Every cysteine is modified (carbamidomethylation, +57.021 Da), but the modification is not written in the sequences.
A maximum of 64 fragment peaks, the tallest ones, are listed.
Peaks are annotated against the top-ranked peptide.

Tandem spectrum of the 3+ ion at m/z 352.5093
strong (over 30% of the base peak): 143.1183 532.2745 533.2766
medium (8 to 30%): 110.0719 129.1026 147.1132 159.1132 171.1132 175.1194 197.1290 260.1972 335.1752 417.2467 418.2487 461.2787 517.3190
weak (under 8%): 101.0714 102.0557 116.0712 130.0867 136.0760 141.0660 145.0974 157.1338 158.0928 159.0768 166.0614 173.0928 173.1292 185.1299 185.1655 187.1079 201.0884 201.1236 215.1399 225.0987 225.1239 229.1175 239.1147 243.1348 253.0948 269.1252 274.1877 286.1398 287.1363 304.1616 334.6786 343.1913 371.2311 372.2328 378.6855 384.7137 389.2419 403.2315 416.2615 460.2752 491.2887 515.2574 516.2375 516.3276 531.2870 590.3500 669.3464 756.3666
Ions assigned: 102.0557 imm(E), 110.0719 imm(H), 158.0928 y1-NH3, 159.0768 a2, 175.1194 y1, 287.1363 y2-NH3, 304.1616 y2, 378.6855 y6++, 417.2467 y3, 532.2745 y4, 756.3666 y6
Peptide candidates: {"DAISHDLER": "99%"}
Modifications: none | Monoisotopic mass: 1054.5043 Da | Error: +1.6 ppm | Matched intensity: 20% | Cleavages seen: 5 of 8 | Precursor neutral mass: 1054.506 Da | Order not shown by the fragments: D1-I3, S4-H5

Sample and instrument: Enzymatic digestion was performed using trypsin. Fragmentation: HCD.